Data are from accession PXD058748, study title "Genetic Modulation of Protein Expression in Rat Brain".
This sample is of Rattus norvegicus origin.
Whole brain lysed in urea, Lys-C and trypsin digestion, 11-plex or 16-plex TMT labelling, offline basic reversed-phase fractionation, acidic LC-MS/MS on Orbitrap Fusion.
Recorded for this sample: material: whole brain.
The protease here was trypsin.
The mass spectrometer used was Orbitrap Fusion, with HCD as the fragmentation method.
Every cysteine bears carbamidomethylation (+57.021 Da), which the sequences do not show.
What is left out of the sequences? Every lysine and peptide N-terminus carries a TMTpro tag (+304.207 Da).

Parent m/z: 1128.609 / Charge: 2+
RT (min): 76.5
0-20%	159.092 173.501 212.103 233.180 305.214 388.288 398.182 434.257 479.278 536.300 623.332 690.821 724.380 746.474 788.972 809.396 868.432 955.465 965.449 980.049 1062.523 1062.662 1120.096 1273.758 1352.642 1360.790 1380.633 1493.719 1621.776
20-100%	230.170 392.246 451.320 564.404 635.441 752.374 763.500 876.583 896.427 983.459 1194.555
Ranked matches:
1) SSGSEGSSPNWLQALK 0.99
Backbone bonds with an ion: 14 of 15
Source protein: Tankyrase 1 binding protein 1 (Tnks1bp1, D3ZF26)
Location: 1684-1699
Protein's organism: Rattus norvegicus
Precursor neutral mass: 2255.203 Da
Order not fixed by the main ion series: P9-N10
Annotation: y1 at 451.32 | y2 at 564.40 | y3 at 635.44 | y4 at 763.50 | y5 at 876.58 | y6 at 1062.66 | y8 at 1273.76 | y9 at 1360.79 | b1 at 392.25 | b2 at 479.28 | b3 at 536.30 | b4 at 623.33 | b5 at 752.37 | b6 at 809.40 | b7 at 896.43 | b8 at 983.46 | b10 at 1194.56 | b11 at 1380.63 | b12 at 1493.72 | b13 at 1621.78 | y4-NH3 at 746.47 | b8-H2O at 965.45 | a5 at 724.38 | a7 at 868.43 | a8 at 955.47 | a11 at 1352.64 | parent-NH3^2 at 1120.10 | PN internal at 212.10 | PNW internal at 398.18 | immonium W at 159.09 | cleaved tag at 305.21